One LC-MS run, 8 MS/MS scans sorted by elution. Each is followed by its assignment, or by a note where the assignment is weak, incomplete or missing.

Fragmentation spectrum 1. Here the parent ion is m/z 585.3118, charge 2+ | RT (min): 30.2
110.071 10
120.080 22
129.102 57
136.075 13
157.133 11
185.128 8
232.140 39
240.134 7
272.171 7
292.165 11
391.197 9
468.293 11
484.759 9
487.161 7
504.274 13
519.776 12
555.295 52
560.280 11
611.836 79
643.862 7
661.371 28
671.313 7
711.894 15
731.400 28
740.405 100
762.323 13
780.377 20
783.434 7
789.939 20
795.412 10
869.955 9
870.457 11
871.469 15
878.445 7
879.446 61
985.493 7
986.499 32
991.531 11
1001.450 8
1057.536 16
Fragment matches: {"157.133": "a_2", "185.128": "b_2", "272.171": "y_2", "468.293": "y_4", "783.434": "y_7", "985.493": "y_9"}
Possible peptides:
  LADSSDLPVPR	90%
Mods: none
Backbone bonds with an ion: 4 of 10
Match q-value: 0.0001
Source protein: Protein NPAT (NPAT, Q14207)
Location: 1259-1269
Taxon: Homo sapiens

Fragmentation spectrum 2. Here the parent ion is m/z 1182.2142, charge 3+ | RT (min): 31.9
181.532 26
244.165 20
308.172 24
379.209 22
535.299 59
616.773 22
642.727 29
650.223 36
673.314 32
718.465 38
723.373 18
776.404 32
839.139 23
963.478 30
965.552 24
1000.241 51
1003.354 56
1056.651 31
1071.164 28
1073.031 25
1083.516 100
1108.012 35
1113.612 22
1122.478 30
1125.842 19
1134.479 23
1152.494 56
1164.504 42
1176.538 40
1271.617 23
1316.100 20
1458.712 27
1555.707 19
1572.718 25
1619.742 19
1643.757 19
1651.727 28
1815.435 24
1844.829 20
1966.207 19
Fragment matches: {"244.165": "y_2", "308.172": "b_3", "379.209": "b_4", "535.299": "y_5", "616.773": "b_13^2+", "673.314": "b_14^2+", "723.373": "y_7", "1176.538": "precursor-17^3+", "1271.617": "y_11", "1458.712": "b_15", "1555.707": "b_16-17", "1572.718": "y_14", "1643.757": "y_15"}
Possible peptides:
  LGHAGGNQSDASHLLNQSGGAGEDC(cam)QIFSTPGHPK	90%
Mods: carbamidomethylation on C25
Backbone bonds with an ion: 11 of 34
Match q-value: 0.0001
Source protein: RNA-binding protein 27 (RBM27, Q9P2N5)
Location: 752-786
Taxon: Homo sapiens

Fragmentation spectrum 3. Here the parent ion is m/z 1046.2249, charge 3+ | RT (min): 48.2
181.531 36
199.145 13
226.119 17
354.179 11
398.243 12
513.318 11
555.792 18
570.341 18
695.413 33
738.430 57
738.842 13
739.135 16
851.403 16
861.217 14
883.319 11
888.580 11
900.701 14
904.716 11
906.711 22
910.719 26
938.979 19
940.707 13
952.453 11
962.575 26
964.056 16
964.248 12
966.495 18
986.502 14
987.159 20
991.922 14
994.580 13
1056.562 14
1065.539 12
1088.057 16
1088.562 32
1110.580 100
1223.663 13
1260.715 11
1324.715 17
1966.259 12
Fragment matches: {"199.145": "b_2", "226.119": "int(QP)", "354.179": "int(PQQ)", "398.243": "b_4", "513.318": "y_4", "555.792": "y_10^2+", "570.341": "y_5", "695.413": "b_7", "738.430": "y_7", "962.575": "b_10", "966.495": "y_19-18^2+", "1088.057": "y_21^2+", "1088.562": "y_21^2+ isotope", "1110.580": "y_10", "1223.663": "y_11", "1260.715": "y_12-64", "1324.715": "y_12"}
Possible peptides:
  VVAQPSLPAVPQQSGGPAQTLPQM(ox)PAGPQIR	90%
Mods: oxidation on M24
Backbone bonds with an ion: 10 of 30
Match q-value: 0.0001
Source protein: Nuclear factor related to kappa-B-binding protein (NFRKB, Q6P4R8)
Location: 807-837
Taxon: Homo sapiens

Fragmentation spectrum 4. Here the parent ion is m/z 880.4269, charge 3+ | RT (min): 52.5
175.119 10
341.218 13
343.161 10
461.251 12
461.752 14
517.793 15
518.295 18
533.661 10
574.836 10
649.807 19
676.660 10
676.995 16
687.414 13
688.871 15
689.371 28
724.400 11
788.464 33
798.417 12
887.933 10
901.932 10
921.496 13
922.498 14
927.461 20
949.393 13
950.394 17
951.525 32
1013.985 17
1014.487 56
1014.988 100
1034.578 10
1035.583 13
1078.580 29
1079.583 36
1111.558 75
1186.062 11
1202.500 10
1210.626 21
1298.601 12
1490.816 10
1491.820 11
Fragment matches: {"175.119": "y_1", "649.807": "b_11^2+", "687.414": "y_6", "788.464": "y_7", "798.417": "b_7", "927.461": "b_8", "951.525": "y_8", "1111.558": "y_9", "1210.626": "y_10", "1298.601": "b_11"}
Possible peptides:
  VHTVM(ox)TLEQQDMVC(cam)YTAQTLVR	90%
Mods: oxidation on M5 and carbamidomethylation on C14
Backbone bonds with an ion: 9 of 21
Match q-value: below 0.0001
Source protein: Interleukin enhancer-binding factor 2 (ILF2, Q12905)
Location: 298-319
Taxon: Homo sapiens
Further peaks fit a co-eluting peptide: KPGYHAPVALLNDIPQSTEQYDPFAEHRPPK, charge 4, m/z 879.70; its peaks: y_3 341.218, b_9 921.496, b_10 1034.578, y_9 1078.580

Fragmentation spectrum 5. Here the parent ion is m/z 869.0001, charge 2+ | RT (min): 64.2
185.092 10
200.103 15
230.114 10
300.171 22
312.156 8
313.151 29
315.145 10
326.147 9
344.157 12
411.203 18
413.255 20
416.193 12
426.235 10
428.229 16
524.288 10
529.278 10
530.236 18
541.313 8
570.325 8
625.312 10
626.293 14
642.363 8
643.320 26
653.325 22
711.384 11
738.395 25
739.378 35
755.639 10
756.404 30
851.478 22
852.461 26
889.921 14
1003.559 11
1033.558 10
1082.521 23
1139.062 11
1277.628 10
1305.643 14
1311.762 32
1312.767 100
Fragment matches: {"185.092": "b_2", "313.151": "b_3", "426.235": "b_4", "1311.762": "y_13"}
Possible peptides:
  (ac)-AAQIPIVATTSTPGIVR	60%

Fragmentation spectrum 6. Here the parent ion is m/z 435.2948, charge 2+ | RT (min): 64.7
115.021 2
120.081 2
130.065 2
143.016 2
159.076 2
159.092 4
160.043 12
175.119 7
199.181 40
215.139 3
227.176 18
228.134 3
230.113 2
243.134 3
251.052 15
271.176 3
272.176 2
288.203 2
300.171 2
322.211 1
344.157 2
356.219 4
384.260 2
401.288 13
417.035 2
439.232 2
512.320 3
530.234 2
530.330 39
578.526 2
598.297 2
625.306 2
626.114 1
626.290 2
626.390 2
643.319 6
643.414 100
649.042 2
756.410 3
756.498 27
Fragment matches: {"175.119": "y_1", "199.181": "a_2", "215.139": "int(IE-28)", "227.176": "b_2", "243.134": "int(IE)", "271.176": "y_2-17", "288.203": "y_2", "322.211": "y_5^2+", "356.219": "int(LIE)", "384.260": "y_3-17", "401.288": "y_3", "512.320": "y_4-18", "530.330": "y_4", "626.390": "y_5-17", "643.414": "y_5", "756.498": "y_6"}
Possible peptides:
  LLIELLR	80%
  LLIELIR	15%
I/L variants: identical fragment masses.

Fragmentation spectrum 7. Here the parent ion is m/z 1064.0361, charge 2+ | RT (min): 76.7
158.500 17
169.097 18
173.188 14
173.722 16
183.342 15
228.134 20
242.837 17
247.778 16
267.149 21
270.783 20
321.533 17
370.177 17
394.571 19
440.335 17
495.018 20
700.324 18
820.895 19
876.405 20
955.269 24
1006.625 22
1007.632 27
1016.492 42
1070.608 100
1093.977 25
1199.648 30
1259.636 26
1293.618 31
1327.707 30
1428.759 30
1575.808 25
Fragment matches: {"267.149": "a_2", "1070.608": "y_10", "1199.648": "y_11", "1327.707": "y_12", "1428.759": "y_13"}
Possible peptides:
  FFQEFTQEPLVEIEGVSK	90%
Mods: none
Backbone bonds with an ion: 4 of 17
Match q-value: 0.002
Source protein: Zinc finger protein 131 (ZNF131, P52739)
Location: 62-79
Taxon: Homo sapiens

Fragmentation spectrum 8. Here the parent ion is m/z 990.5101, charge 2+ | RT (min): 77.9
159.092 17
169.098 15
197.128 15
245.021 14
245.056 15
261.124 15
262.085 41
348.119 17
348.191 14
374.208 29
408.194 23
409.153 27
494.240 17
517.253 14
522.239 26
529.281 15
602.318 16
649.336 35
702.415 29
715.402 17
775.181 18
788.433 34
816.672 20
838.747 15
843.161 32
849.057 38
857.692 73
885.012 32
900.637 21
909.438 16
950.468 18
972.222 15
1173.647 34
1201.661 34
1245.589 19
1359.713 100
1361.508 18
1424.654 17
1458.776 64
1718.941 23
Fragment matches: {"245.056": "b_2-17", "262.085": "b_2", "408.194": "int(M(ox)FL)", "409.153": "b_3", "494.240": "a_4", "522.239": "b_4", "702.415": "y_6", "1173.647": "y_11", "1359.713": "y_13", "1458.776": "y_14", "1718.941": "y_16"}
Possible peptides:
  NM(ox)FLVGEGDSVITQVLNK	90%
Mods: oxidation on M2
Backbone bonds with an ion: 6 of 17
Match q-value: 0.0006
Source protein: PC4 and SFRS1-interacting protein (PSIP1, O75475)
Location: 425-442
Taxon: Homo sapiens

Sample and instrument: The sample originates from Homo sapiens. Experimental condition: strain: JVM2; material: nuclear protein extract; genotype: BioID2 only (control); treatment: doxycycline 0.1 ug/mL and biotin 50 uM; time: 24 h; extract: streptavidin pull-down of biotinylated proteins. The digest was prepared with trypsin. Tandem mass spectra were obtained on Orbitrap Fusion Lumos by means of HCD fragmentation.